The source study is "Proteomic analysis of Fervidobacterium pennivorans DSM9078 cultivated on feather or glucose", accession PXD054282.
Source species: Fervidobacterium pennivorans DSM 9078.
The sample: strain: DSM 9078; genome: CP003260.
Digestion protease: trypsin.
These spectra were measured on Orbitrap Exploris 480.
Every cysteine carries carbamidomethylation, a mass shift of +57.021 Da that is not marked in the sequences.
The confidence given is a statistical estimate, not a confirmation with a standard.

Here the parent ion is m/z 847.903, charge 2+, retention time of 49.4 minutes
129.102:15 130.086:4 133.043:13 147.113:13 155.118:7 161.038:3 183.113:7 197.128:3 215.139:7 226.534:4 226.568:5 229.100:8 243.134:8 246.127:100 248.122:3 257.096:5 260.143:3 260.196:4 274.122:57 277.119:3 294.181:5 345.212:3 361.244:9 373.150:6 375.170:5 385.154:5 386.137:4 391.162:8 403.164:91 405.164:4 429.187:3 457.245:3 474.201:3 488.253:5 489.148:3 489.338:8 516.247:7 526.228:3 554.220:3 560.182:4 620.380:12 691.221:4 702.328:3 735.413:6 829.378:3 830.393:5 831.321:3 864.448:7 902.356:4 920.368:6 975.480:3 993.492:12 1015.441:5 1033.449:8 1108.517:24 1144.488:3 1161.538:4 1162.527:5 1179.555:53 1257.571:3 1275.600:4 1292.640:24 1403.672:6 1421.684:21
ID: CLEIADEEDMKTIK
Match probability: 99%
Modified residues: only the fixed ones
Molecular formula: C70H119N17O27S2
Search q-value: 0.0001
Neutral mass: 1693.791 Da
Peak identities:
m/z 129.102: y1-H2O
m/z 130.086: y1-NH3
m/z 133.043: a1
m/z 147.113: y1
m/z 197.128: TI-H2O internal
m/z 215.139: TI internal
m/z 243.134: LE internal
m/z 246.127: a2
m/z 260.143: MK internal
m/z 260.196: y2
m/z 274.122: b2
m/z 361.244: y3
m/z 375.170: a3
m/z 385.154: b3-H2O
m/z 403.164: b3
m/z 488.253: a4
m/z 489.148: DEED internal
m/z 489.338: y4
m/z 516.247: b4
m/z 620.380: y5
m/z 735.413: y6
m/z 864.448: y7
m/z 975.480: y8-H2O
m/z 993.492: y8
m/z 1108.517: y9
m/z 1161.538: y10-H2O
m/z 1162.527: y10-NH3
m/z 1179.555: y10
m/z 1292.640: y11
m/z 1403.672: y12-H2O
m/z 1421.684: y12